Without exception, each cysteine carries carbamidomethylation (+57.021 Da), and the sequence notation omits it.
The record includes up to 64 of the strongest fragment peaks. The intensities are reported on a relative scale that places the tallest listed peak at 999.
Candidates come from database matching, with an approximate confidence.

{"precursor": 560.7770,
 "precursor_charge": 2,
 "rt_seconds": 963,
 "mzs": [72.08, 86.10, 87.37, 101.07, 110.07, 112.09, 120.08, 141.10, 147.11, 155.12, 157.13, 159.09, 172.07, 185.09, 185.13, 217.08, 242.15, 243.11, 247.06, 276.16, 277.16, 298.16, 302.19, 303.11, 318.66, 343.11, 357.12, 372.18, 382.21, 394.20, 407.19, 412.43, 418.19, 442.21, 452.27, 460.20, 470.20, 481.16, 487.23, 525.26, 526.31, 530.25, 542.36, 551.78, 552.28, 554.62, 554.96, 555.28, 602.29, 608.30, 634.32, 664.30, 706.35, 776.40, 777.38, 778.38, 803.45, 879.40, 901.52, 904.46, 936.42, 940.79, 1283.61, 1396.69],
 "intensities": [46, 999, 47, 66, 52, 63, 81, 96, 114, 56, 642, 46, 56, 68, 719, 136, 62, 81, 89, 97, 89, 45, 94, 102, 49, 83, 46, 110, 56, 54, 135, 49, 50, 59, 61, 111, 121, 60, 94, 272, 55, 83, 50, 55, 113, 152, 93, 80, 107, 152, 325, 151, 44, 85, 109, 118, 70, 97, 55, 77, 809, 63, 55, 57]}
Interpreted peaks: 72.08 V immonium, 86.10 L/I immonium, 147.11 y1, 157.13 a2, 185.13 b2, 242.15 b3, 276.16 y2, 303.11 int(GNM), 407.19 y3, 460.20 y9-NH3^2+, 470.20 b5-NH3, 487.23 b5, 525.26 y10^2+, 551.78 parent-H2O^2+, 634.32 y6, 879.40 y8, 936.42 y9
Interpretation: AIGNMGAVMEK - high, 99%
Modifications: none
Theoretical neutral mass: 1119.5417 Da
Mass error: -2.0 ppm
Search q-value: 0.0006
Observed mass: 1119.539 Da
Residues the ladder does not order: N4-M5, G6-V8

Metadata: Protease: trypsin. Fragmentation type: CID.